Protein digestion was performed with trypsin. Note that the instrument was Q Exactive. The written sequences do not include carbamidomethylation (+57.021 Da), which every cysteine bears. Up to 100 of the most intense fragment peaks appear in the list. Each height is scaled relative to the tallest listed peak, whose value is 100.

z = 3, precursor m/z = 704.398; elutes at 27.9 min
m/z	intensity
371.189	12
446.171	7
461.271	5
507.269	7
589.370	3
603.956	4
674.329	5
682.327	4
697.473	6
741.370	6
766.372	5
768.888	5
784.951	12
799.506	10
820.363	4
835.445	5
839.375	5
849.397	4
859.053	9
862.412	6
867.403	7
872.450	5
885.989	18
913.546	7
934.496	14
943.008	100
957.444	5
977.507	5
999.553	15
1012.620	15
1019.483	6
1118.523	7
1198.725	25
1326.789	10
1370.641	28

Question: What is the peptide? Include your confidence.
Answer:
- IINSDEIQSVVNPIKKDAK: 99%

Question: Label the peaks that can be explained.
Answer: y17²⁺ = 943.008 | y11 = 1198.725 | y16²⁺ = 885.989 | y9 = 1012.620 | y18²⁺ = 999.553 | y17-NH3²⁺ = 934.496 | y14²⁺ = 784.951 | y7 = 799.506 | y12 = 1326.789 | y8 = 913.546 | y4 = 461.271 | y5 = 589.370

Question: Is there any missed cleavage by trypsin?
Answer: The enzyme failed to cut after K15 and K16, giving a count of 2.